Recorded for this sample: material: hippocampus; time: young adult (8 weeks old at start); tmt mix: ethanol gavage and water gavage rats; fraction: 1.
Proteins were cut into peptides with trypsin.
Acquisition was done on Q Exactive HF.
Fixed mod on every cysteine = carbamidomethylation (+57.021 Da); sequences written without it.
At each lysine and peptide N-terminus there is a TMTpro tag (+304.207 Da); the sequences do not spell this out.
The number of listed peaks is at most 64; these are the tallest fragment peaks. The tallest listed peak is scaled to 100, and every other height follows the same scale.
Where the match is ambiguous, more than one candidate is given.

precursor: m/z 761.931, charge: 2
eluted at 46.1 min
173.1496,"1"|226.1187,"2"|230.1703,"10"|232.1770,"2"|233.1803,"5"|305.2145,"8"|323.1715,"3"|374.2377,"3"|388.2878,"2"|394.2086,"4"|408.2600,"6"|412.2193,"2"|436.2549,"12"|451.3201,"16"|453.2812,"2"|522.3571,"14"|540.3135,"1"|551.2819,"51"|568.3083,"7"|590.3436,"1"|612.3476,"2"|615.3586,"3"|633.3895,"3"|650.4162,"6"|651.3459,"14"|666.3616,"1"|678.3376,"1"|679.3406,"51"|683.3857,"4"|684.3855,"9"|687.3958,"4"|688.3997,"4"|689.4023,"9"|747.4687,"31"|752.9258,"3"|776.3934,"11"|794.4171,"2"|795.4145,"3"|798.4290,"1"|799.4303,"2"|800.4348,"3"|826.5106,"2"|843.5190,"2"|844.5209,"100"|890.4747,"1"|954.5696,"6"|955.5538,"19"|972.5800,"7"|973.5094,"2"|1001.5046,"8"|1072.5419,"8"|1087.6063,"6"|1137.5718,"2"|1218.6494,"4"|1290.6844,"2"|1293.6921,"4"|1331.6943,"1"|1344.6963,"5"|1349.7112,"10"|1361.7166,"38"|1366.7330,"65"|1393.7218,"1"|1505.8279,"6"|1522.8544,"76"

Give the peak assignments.
m/z 226.12: int QP
m/z 305.21: cleaved tag
m/z 323.17: int QPP
m/z 374.24: y4²⁺
m/z 394.21: int PPQA
m/z 408.26: a1
m/z 436.25: b1
m/z 451.32: y1
m/z 522.36: y2
m/z 551.28: b2
m/z 633.39: y3-NH3
m/z 650.42: y3
m/z 651.35: a3
m/z 679.34: b3
m/z 747.47: y4
m/z 752.93: prec-H2O²⁺
m/z 776.39: b4
m/z 844.52: y5
m/z 955.55: y6-NH3
m/z 972.58: y6
m/z 973.51: a6
m/z 1001.50: b6
m/z 1072.54: b7
m/z 1087.61: y7
m/z 1522.85: prec

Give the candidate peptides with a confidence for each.
MDQPPQAK, 0.99

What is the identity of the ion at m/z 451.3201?
The ion y1 gives the peak at m/z 451.3201; it corresponds to the last residue (K), charge 1+.

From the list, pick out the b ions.
b1, b2, b3, b4, b6 and b7.

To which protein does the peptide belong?
Heat shock 70 kDa protein 4 (Hspa4, O88600), residues 561 to 568.

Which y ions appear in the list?
y1, y2, y3, y4, y5, y6 and y7.